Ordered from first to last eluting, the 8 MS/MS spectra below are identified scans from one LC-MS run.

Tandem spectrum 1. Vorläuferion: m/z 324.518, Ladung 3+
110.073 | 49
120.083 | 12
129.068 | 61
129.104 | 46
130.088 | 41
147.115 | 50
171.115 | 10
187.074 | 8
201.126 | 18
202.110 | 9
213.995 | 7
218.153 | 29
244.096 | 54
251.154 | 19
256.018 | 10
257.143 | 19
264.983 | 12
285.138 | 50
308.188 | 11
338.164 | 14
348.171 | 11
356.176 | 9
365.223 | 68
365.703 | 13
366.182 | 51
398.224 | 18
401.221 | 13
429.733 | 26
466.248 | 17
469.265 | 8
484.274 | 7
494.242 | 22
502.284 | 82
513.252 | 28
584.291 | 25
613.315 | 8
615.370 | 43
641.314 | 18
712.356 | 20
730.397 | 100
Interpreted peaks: immonium H 110.073 | immonium F 120.083 | internal GA 129.068 | y_1-H2O+ 129.104 | y_1-NH3+ 130.088 | y_1+ 147.115 | b_2+ 171.115 | internal AD 187.074 | y_2-NH3+ 201.126 | y_2+ 218.153 | internal GAD 244.096 | internal LH 251.154 | internal HF-CO 257.143 | internal HF 285.138 | y_5++ 308.188 | internal HFA 356.176 | y_3+ 365.223 | y_6++ 365.703 | internal DLH 366.182 | internal LHF 398.224 | y_7++ 401.221 | y_8++ 429.733 | internal LHFA 469.265 | y_4-H2O+ 484.274 | y_4+ 502.284 | internal DLHF 513.252 | y_5+ 615.370 | y_6+ 730.397
Proposed sequence: IGADLHFAK (confidence 99%)
Protein's organism: Homo sapiens

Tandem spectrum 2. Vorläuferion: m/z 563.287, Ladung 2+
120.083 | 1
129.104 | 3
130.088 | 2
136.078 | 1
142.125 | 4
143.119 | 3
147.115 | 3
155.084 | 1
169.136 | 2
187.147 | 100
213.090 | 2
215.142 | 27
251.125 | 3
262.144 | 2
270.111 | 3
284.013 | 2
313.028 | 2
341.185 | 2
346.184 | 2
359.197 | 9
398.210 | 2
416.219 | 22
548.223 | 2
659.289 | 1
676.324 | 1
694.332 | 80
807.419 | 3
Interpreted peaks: immonium F 120.083 | y_1-H2O+ 129.104 | y_1-NH3+ 130.088 | immonium Y 136.078 | y_1+ 147.115 | internal GP 155.084 | internal PD 213.090 | y_2+ 262.144 | internal GPD 270.111 | y_3-H2O+ 341.185 | y_3+ 359.197 | y_4-H2O+ 398.210 | y_4+ 416.219 | y_6-H2O+ 676.324 | y_6+ 694.332 | y_7+ 807.419
Proposed sequence: [Acetyl]-YIIMFGPDK (confidence 90%)
Protein's organism: Homo sapiens

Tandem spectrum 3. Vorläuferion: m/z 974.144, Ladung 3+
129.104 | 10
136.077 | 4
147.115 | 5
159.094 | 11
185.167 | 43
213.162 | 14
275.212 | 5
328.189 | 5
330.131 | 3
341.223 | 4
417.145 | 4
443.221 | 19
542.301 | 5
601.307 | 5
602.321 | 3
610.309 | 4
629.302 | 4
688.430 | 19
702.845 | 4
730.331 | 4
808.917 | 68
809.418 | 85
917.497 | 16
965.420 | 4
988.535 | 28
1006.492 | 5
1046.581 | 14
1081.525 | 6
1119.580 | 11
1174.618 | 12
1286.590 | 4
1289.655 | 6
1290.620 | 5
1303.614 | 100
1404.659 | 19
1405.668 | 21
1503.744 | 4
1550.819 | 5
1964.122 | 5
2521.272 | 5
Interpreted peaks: y_1-H2O+ 129.104 | y_1+ 147.115 | immonium W 159.094 | y_2+ 275.212 | internal IVD 328.189 | internal DDW 417.145 | internal IVDD 443.221 | b_5-NH3+ 629.302 | y_6+ 688.430 | y_12++ 702.845 | y_14++ 808.917 | y_14++ isotope 809.418 | y_8+ 917.497 | y_9+ 988.535 | y_10+ 1174.618 | y_11+ 1289.655 | y_13+ 1503.744
Proposed sequence: [Carbamyl]-DNFIIC[Carbamidomethyl]ADRRIVDDWANDGWGLKK (confidence 90%)
Protein's organism: Homo sapiens

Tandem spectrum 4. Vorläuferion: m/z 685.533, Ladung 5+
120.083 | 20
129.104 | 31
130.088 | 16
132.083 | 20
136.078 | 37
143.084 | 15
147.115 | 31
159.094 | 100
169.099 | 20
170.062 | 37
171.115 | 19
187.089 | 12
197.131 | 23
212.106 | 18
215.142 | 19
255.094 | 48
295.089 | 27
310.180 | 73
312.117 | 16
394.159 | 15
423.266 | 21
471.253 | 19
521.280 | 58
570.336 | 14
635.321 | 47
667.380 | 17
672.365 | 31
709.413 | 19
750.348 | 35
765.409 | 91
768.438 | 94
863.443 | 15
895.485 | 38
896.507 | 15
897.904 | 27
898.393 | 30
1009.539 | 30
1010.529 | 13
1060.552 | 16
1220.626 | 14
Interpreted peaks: y_1-H2O+ 129.104 | y_1-NH3+ 130.088 | immonium Y 136.078 | y_1+ 147.115 | immonium W 159.094 | internal AP 169.099 | internal PV 197.131 | internal NP 212.106 | y_2+ 310.180 | internal WQR 471.253 | y_4+ 521.280 | y_5+ 635.321 | y_11++ 672.365 | y_6+ 750.348 | y_12++ 765.409 | y_7+ 863.443
Proposed sequence: EAPQIANPRC[Carbamidomethyl]ESAPGC[Carbamidomethyl]GVWQRPVIDNPNYK (confidence 90%)
Protein's organism: Homo sapiens

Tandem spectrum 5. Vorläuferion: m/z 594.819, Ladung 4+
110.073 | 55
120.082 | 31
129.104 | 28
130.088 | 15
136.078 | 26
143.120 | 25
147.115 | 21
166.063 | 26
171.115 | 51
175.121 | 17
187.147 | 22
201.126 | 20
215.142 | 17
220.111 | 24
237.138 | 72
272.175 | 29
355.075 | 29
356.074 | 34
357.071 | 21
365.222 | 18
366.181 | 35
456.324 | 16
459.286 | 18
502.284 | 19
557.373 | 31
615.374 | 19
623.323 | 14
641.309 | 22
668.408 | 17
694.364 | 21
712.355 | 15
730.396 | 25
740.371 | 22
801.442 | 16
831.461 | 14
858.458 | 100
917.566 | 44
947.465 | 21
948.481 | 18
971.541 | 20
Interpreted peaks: immonium H 110.073 | immonium F 120.082 | y_1-H2O+ 129.104 | y_1-NH3+ 130.088 | internal IG-CO 143.120 | y_1+ 147.115 | internal IG 171.115 | internal LT-CO 187.147 | y_2-NH3+ 201.126 | internal LT 215.142 | b_2+ 237.138 | y_3+ 365.222 | b_3+ 366.181 | y_4+ 502.284 | y_5+ 615.374 | b_13-H2O++ 694.364 | y_6+ 730.396 | y_7+ 801.442 | y_8+ 858.458 | y_9+ 971.541
Proposed sequence: VHEVVTNHAGFLTIGADLHFAK (confidence 90%)
Protein's organism: Homo sapiens

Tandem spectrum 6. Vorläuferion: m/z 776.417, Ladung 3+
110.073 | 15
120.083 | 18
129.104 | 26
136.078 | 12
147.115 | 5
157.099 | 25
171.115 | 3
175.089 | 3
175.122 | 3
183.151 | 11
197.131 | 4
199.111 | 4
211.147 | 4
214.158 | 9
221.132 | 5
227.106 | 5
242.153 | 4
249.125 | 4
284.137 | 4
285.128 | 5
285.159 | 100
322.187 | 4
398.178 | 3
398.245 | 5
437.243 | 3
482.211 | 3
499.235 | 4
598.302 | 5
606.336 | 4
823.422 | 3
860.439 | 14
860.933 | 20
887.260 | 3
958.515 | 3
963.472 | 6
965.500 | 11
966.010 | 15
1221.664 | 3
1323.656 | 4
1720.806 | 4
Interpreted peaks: immonium H 110.073 | immonium F 120.083 | a_2+ 129.104 | b_2+ 157.099 | internal GI 171.115 | internal IP-CO 183.151 | internal PE-CO 199.111 | internal IP 211.147 | internal QI-CO 214.158 | internal PE 227.106 | internal QI 242.153 | y_3+ 284.137 | b_3+ 285.159 | y_4+ 398.178 | b_4+ 398.245 | internal PLPE 437.243 | y_5-NH3+ 482.211 | y_5+ 499.235 | y_6+ 598.302 | y_16++ 860.439 | y_16++ isotope 860.933 | y_9+ 963.472 | y_18++ 965.500 | y_18++ isotope 966.010 | y_12+ 1323.656
Proposed sequence: GVQIPLPEGINFVHEVVTNHAG (confidence 90%)
Protein's organism: Homo sapiens

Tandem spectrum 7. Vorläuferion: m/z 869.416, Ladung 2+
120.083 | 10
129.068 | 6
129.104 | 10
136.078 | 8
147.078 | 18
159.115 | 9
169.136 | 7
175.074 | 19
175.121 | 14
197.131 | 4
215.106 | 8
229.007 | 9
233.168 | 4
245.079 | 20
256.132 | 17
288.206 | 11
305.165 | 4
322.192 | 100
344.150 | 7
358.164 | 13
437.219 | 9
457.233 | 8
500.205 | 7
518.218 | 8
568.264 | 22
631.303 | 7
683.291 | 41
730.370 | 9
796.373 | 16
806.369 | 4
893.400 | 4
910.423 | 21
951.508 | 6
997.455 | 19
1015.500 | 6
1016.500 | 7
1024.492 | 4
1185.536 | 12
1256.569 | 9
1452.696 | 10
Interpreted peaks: immonium F 120.083 | internal PV-CO 169.136 | y_1+ 175.121 | internal PV 197.131 | y_2-NH3+ 305.165 | y_2+ 322.192 | y_3+ 437.219 | y_4+ 568.264 | y_5+ 683.291 | y_6+ 796.373 | y_7-NH3+ 893.400 | y_7+ 910.423 | y_8+ 997.455 | y_10+ 1185.536 | y_11+ 1256.569 | y_13+ 1452.696
Proposed sequence: [Acetyl]-KDPVASTSNLDMDFR (confidence 99%)
Protein's organism: Homo sapiens

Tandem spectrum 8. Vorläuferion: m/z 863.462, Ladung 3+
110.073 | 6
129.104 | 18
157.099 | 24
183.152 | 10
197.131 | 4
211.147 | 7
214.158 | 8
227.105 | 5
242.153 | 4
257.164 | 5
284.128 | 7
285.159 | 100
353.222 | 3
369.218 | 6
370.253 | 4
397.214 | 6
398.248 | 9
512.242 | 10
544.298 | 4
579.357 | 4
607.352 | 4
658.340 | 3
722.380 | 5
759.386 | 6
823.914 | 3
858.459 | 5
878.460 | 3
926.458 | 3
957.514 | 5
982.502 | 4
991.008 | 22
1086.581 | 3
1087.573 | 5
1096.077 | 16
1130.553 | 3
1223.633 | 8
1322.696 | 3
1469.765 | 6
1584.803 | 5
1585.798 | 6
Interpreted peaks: immonium H 110.073 | a_2+ 129.104 | b_2+ 157.099 | internal IP-CO 183.152 | internal IP 211.147 | internal QI-CO 214.158 | internal PE 227.105 | internal QI 242.153 | a_3+ 257.164 | internal PEG 284.128 | b_3+ 285.159 | internal LPEG 397.214 | b_4+ 398.248 | internal PEGIN[Deamidated] 512.242 | y_5+ 544.298 | internal PLPEGI 607.352 | y_6+ 658.340 | y_7+ 759.386 | y_8+ 858.459 | y_18-NH3++ 982.502 | y_18++ 991.008 | y_10+ 1086.581 | y_20-NH3++ 1087.573 | y_20++ 1096.077 | y_11+ 1223.633 | y_12+ 1322.696 | y_13+ 1469.765 | y_14+ 1584.803 | y_14+ isotope 1585.798
Proposed sequence: GVQIPLPEGIN[Deamidated]FVHEVVTNHAGFL (confidence 99%)
Protein's organism: Homo sapiens

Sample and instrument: The sample was taken from Homo sapiens. Fragmented using HCD.